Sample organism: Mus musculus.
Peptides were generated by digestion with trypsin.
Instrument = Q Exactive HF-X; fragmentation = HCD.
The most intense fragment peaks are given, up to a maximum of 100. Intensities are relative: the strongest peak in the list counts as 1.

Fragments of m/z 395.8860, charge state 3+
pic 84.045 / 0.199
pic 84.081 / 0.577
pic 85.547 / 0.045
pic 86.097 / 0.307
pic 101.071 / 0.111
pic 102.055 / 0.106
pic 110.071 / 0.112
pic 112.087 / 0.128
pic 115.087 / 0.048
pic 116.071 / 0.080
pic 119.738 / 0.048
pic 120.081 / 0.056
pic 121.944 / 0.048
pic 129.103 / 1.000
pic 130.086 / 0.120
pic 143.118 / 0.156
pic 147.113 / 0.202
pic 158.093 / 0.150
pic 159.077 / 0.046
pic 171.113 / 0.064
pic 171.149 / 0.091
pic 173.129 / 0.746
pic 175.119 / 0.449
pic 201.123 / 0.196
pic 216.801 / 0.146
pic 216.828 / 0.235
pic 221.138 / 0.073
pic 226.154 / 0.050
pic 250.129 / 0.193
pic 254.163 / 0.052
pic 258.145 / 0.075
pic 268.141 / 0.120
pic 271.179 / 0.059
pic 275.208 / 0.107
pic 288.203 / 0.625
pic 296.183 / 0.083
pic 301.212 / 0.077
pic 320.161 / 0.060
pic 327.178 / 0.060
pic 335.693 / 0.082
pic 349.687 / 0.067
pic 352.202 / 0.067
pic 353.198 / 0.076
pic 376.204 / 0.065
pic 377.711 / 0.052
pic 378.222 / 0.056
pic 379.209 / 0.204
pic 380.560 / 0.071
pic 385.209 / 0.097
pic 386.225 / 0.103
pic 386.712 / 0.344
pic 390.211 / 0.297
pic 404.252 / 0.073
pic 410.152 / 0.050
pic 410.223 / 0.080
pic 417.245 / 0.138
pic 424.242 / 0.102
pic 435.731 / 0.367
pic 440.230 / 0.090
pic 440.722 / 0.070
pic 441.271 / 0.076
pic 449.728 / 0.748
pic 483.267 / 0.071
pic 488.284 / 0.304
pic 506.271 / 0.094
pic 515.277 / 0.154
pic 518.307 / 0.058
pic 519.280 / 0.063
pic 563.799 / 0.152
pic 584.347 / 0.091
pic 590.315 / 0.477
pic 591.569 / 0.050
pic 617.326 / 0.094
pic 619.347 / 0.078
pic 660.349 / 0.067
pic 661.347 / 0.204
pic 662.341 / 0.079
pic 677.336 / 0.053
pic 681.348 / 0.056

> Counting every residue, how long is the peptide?
A total of 9 residues.

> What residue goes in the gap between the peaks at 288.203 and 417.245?
The gap equals 129.042 and corresponds to glutamate (E), which has a residue mass of 129.043.

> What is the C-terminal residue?
R, that is, arginine.

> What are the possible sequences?
RRQQEAELR
Reliability: 99%
Alternative assignments: n/a

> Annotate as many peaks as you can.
{"175.12": "y1", "288.20": "y2", "417.25": "y3", "488.28": "y4", "617.33": "y5", "515.28": "y8++", "441.27": "b3", "221.14": "b3++", "349.69": "b5++", "385.21": "b6++", "449.73": "b7++", "506.27": "b8++", "158.09": "y1-NH3", "271.18": "y2-NH3", "296.18": "b2-NH3", "424.24": "b3-NH3", "681.35": "b5-NH3", "376.20": "b6-H2O++", "440.72": "b7-H2O++", "390.21": "prec-NH3+++", "84.05": "imm E-H2O", "86.10": "imm L/I", "101.07": "imm Q", "102.06": "imm E", "112.09": "imm R-NH3"}

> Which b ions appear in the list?
b3, b5, b6, b7 and b8.

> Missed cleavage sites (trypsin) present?
After R1 and R2; 2 in total.

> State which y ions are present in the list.
y1, y2, y3, y4, y5 and y8.